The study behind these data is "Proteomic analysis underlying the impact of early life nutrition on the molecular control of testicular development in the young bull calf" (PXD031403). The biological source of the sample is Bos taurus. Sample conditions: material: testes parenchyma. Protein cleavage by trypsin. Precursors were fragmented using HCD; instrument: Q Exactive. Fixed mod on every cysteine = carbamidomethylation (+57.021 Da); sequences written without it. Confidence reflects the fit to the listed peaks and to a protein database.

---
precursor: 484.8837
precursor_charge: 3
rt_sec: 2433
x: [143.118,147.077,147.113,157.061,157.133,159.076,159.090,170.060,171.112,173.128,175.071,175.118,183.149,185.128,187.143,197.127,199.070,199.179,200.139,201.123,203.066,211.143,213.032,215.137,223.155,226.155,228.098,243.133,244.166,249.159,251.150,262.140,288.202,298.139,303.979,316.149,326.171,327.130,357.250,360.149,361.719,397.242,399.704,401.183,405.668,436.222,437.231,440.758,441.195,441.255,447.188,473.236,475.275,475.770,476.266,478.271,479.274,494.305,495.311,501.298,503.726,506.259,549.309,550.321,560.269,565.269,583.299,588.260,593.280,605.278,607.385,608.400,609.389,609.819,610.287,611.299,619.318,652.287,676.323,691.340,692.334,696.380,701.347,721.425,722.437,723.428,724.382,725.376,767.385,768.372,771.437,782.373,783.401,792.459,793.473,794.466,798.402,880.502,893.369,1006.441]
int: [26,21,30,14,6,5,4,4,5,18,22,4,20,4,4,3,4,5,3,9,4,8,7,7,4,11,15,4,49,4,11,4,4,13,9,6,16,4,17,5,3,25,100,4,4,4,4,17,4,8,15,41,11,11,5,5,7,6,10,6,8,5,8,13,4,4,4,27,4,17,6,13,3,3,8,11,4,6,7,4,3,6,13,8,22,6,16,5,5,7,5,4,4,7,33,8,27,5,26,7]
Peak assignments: no assignments
Ranking: unassigned